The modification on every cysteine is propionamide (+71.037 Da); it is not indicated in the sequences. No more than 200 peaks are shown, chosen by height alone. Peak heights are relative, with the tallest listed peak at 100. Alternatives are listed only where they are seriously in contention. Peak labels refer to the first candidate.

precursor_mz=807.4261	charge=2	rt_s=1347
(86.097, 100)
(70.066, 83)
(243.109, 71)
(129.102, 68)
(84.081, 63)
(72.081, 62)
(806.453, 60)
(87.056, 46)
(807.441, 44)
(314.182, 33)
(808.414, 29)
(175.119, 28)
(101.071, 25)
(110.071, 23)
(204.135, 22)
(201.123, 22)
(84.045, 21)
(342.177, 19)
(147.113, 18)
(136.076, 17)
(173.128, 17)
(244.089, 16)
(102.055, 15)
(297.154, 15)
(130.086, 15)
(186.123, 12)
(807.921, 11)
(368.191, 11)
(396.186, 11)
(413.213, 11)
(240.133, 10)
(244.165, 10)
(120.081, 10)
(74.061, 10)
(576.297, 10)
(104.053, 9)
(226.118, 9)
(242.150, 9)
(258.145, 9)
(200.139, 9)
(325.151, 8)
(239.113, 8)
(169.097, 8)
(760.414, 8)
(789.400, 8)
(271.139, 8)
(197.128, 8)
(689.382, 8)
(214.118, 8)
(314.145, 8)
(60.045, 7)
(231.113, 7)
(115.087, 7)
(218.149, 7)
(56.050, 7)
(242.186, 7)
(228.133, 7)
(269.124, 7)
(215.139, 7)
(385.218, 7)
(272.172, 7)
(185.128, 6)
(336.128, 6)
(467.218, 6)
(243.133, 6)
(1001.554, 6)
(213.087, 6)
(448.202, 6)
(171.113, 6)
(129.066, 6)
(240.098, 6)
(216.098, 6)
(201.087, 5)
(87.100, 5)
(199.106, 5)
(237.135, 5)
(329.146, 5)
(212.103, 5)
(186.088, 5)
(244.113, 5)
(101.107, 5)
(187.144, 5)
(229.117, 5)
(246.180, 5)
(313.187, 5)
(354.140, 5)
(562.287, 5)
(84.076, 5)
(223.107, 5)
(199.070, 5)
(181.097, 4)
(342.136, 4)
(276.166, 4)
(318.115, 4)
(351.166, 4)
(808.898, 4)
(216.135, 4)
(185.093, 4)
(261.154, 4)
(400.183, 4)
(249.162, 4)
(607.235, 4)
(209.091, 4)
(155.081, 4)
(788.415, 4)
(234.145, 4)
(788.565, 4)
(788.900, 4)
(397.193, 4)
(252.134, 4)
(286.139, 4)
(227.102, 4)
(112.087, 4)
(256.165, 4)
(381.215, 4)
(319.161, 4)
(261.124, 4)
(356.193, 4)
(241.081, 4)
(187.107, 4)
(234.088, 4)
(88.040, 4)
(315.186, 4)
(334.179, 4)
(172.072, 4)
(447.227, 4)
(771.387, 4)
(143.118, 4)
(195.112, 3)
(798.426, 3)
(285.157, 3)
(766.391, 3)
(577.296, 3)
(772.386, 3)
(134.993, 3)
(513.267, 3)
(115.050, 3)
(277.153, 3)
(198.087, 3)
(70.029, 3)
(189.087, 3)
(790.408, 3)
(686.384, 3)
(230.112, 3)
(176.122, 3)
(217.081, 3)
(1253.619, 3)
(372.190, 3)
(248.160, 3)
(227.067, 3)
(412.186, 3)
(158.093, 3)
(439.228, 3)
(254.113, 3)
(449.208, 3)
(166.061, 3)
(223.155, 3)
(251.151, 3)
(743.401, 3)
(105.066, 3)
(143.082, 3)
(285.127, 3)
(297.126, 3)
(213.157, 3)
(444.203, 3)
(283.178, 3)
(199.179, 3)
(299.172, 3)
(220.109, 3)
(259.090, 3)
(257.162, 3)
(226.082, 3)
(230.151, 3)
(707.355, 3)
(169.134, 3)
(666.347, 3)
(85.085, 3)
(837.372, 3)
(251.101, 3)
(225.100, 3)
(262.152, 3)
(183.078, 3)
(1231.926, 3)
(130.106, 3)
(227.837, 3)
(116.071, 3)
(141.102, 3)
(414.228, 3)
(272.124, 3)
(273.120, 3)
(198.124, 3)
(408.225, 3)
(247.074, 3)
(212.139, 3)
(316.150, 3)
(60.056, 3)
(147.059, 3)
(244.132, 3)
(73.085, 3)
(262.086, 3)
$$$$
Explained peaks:
147.11	y1
204.14	y2
319.16	y3
448.20	y4
576.30	y5
689.38	y6
760.41	y7
1001.55	y10
686.38	y14++
743.40	y15++
129.07	b2
243.11	b3
342.18	b4
413.21	b5
129.10	y1-H2O
130.09	y1-NH3
186.12	y2-H2O
187.11	y2-NH3
225.10	b3-H2O
226.08	b3-NH3
325.15	b4-NH3
396.19	b5-NH3
467.22	b6-NH3
101.07	a2
314.18	a4
385.22	a5
798.43	parent-H2O++
242.15	internal VAA
254.11	internal AAE-H2O
256.17	internal AIA
271.14	internal GNV
272.12	internal AAE
285.16	internal NVA
313.19	internal GAIA
329.15	internal AAEG
356.19	internal NVAA
72.08	imm. V
84.05	imm. E-H2O
84.08	imm. K-NH3
86.10	imm. L/I
87.06	imm. N
88.04	imm. D
101.11	imm. K
102.06	imm. E
73.09	imm. V isotope
85.09	imm. K-NH3 isotope
87.10	imm. L/I isotope
130.11	y1-H2O isotope
244.11	b3 isotope
315.19	a4 isotope
397.19	b5-NH3 isotope
449.21	y4 isotope
577.30	y5 isotope
Proposed peptides:
1. AGNVAAEGAIALKEDGK	0.99
Modifications: none; Precursor error: -2.7 ppm; Matched intensity: 44%; Backbone bonds with an ion: 12 of 16; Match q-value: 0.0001

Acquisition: The digest was prepared with trypsin. Acquired on Q Exactive HF with HCD.